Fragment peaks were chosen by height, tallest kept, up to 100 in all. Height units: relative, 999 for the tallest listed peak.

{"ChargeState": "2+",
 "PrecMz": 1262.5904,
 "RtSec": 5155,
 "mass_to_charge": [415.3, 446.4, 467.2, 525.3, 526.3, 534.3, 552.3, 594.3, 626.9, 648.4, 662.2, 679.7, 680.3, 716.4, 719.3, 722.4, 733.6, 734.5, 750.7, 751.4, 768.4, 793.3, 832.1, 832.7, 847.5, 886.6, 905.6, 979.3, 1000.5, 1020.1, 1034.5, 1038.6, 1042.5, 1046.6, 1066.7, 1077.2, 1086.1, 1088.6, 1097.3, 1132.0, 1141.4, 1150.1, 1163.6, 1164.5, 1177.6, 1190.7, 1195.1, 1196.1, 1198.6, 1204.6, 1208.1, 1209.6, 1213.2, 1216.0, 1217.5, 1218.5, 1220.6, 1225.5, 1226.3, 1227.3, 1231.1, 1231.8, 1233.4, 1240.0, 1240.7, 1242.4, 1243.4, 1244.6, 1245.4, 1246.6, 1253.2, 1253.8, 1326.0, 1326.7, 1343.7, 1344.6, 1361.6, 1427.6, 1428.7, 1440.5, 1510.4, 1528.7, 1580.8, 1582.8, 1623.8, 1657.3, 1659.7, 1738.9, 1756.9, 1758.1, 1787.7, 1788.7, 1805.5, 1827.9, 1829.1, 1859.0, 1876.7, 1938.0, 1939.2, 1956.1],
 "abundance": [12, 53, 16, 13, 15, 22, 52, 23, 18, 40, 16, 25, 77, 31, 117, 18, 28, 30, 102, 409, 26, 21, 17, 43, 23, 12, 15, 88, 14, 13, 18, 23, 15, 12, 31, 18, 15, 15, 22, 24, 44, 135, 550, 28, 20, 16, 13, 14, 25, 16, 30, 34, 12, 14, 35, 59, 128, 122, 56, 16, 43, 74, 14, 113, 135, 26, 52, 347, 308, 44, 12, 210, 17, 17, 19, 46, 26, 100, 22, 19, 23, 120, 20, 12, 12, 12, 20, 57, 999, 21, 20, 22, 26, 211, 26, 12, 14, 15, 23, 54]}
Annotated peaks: 446.4 -> y4; 648.4 -> y6; 719.3 -> y7; 1066.7 -> y10; 1163.6 -> y11; 1427.6 -> y13; 1528.7 -> y14; 1659.7 -> y15; 1756.9 -> y16; 1827.9 -> y17; 1956.1 -> y18; 1150.1 -> y21^2+; 1198.6 -> y22^2+; 768.4 -> b7; 1361.6 -> b12; 1246.6 -> y12-18; 1738.9 -> y16-18; 552.3 -> b5-17; 680.3 -> b6-17; 751.4 -> b7-17; 847.5 -> b8-18; 1344.6 -> b12-17; 979.3 -> y9 or b9-17; 1253.8 -> prec-18^2+; 1164.5 -> y11 M+1; 1428.7 -> y13 M+1; 1829.1 -> y17 M+1
Putative peptide: QPQSQQAPMTYTPSFIASDEAAR
Estimated confidence: 0.99
Alternative assignments: none in contention
PTMs: none
Chemical formula: C108H166N30O38S
Theoretical neutral mass: 2523.1700 Da
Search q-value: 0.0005

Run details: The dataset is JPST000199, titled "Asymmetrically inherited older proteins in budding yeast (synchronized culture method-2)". Sample from Saccharomyces cerevisiae. The sample: run type: fraction series; material: daughter cells; time: one synchronized cell cycle from virgin G1 cells; fraction: 4. Enzyme: trypsin. The experiment used LTQ Orbitrap as its mass spectrometer. The fragment scans are low resolution (about ±0.5 m/z).